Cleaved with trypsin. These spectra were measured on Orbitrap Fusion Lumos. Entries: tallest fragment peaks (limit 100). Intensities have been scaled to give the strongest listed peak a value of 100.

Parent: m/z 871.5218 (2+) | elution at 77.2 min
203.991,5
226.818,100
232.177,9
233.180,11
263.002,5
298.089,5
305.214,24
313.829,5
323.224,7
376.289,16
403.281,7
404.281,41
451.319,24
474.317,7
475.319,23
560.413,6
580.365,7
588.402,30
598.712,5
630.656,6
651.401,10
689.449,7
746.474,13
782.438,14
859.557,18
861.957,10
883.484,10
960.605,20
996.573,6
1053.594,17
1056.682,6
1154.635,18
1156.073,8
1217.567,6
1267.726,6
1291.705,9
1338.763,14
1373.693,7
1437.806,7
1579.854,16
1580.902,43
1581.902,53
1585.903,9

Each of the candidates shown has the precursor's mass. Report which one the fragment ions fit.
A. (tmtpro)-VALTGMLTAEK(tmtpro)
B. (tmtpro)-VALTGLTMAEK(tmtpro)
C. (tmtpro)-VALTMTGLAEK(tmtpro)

Answer: B
In terms of matched b and y ions, the counts are 14 for A, 17 for B and 12 for C.

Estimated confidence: near certain
Peak annotations:
| m/z | ion |
|---|---|
| 305.214 | intact tag |
| 376.289 | a1 |
| 404.281 | b1 |
| 451.319 | y1 |
| 475.319 | b2 |
| 560.413 | a3 |
| 580.365 | y2 |
| 588.402 | b3 |
| 651.401 | y3 |
| 689.449 | b4 |
| 746.474 | b5 |
| 782.438 | y4 |
| 859.557 | b6 |
| 883.484 | y5 |
| 960.605 | b7 |
| 996.573 | y6 |
| 1053.594 | y7 |
| 1154.635 | y8 |
| 1267.726 | y9 |
| 1338.763 | y10 |